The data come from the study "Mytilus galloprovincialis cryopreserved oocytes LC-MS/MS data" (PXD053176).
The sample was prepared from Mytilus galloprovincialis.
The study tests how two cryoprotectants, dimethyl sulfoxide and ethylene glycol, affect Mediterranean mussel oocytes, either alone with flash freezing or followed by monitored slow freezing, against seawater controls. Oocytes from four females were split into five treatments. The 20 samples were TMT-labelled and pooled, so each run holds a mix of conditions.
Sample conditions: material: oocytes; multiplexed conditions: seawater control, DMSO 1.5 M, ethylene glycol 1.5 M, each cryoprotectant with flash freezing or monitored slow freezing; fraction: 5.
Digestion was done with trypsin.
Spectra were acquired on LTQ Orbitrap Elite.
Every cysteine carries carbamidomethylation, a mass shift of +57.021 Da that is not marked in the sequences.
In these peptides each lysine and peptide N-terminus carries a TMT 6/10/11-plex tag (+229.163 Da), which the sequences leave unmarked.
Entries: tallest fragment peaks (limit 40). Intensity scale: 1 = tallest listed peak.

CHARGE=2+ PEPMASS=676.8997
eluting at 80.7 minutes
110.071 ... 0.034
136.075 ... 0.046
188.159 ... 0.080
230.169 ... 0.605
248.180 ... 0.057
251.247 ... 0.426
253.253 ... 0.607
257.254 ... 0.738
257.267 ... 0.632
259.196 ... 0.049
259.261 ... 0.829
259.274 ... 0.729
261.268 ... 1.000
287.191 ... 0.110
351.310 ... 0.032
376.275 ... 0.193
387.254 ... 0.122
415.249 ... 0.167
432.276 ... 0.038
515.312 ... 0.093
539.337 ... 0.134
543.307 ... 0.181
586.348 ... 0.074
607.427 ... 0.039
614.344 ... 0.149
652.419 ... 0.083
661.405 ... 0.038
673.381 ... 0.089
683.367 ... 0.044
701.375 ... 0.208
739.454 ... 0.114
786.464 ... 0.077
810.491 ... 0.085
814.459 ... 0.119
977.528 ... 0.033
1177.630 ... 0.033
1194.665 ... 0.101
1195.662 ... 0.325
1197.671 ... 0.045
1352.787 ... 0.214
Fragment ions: y1 at 376.275; y2 at 539.337; y3 at 652.419; y4 at 739.454; y5 at 810.491; b1 at 287.191; b2 at 415.249; b3 at 543.307; b4 at 614.344; b5 at 701.375; b6 at 814.459; b7 at 977.528; b5-H2O at 683.367; a1 at 259.196; a2 at 387.254; a3 at 515.312; a4 at 586.348; a5 at 673.381; a6 at 786.464; parent at 1352.787; immonium Y at 136.075; tag ion at 230.169
Rank 1: GQQASLYK
Estimated confidence: confident, 99%
Mods: only the fixed ones; Precursor mass error: -1.3 ppm; Intensity explained: 34%; Backbone bonds with an ion: 7 of 7; Source protein: Methyltransferase FkbM domain-containing protein (MGAL_10B079460, A0A8B6DT32); Taxon: Mytilus galloprovincialis; Precursor neutral mass: 1351.785 Da; Order not shown by the fragments: none